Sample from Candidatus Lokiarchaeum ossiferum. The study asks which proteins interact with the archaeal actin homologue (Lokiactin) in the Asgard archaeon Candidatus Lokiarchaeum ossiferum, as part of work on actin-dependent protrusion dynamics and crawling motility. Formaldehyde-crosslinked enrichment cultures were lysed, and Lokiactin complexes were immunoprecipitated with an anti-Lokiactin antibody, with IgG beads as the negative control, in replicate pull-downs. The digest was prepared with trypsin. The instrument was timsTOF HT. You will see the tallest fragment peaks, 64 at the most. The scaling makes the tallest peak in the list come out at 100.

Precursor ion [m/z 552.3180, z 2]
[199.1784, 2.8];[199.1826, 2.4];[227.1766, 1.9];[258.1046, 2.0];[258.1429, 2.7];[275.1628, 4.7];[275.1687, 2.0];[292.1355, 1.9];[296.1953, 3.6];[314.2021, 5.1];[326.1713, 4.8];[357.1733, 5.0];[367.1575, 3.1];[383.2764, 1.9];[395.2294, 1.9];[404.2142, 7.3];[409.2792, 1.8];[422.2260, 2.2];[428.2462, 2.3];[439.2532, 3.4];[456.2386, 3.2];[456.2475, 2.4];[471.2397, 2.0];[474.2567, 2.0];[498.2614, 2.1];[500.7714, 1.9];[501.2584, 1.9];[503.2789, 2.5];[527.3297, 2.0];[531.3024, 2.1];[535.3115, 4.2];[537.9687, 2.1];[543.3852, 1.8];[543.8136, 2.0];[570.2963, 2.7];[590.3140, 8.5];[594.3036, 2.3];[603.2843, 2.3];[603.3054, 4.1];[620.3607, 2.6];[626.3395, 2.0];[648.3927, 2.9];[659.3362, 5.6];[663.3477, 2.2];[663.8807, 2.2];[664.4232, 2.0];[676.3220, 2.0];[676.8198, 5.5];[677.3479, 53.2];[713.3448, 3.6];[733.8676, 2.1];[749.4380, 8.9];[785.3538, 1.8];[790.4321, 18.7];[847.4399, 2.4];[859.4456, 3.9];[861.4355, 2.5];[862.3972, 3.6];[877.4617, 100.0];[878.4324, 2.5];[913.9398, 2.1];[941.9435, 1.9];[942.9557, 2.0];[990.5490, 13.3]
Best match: LLSLSSVEQK
ID confidence: 0.99
Other contenders: none
Mods: none; Calculated mass: 1102.6234 Da; Precursor error: -1.8 ppm; Backbone bonds with an ion: 8 of 9; From protein: DZANK-type domain-containing protein (NEF87_003832, A0ABY6HXH1); Taxon: Candidatus Lokiarchaeum; Precursor neutral mass: 1102.621 Da; Residues whose order the peaks leave open: Q9-K10
Marked peaks:
y8+	877.4617
y6+	677.3479
y7+	790.4321
y9+	990.5490
y5+	590.3140
y3+	404.2142
y6-H2O+	659.3362
b3+	314.2021
y8-H2O+	859.4456
b3-H2O+	296.1953
a2+	199.1784
y2-NH3+	258.1429
y4+	503.2789
precursor-NH3++	543.8136
y2+	275.1687
b2+	227.1766
b4-H2O+	409.2792